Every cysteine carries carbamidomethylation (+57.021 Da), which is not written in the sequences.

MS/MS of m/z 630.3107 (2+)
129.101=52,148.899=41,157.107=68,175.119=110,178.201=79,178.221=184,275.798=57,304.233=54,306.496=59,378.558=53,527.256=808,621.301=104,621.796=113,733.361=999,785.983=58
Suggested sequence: RSAPDPGFQER (60%) / something unlisted (40%)
Neutral mass: 1258.607 Da
Annotated peaks: y1 at 175.119, y6 at 733.361, b5 at 527.256, y1-H2O at 157.107, prec-H2O^2 at 621.301, prec-NH3^2 at 621.796

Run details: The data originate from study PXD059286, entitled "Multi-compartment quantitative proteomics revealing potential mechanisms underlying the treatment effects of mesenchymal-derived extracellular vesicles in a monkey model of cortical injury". The sample was sourced from Macaca mulatta. Sample details: material: depleted plasma; health: cortical injury of primary motor cortex; time: 14 days after injury (before second infusion). Protease for the digest: trypsin. The measurements used Orbitrap Fusion Lumos as the mass spectrometer and HCD for fragmentation.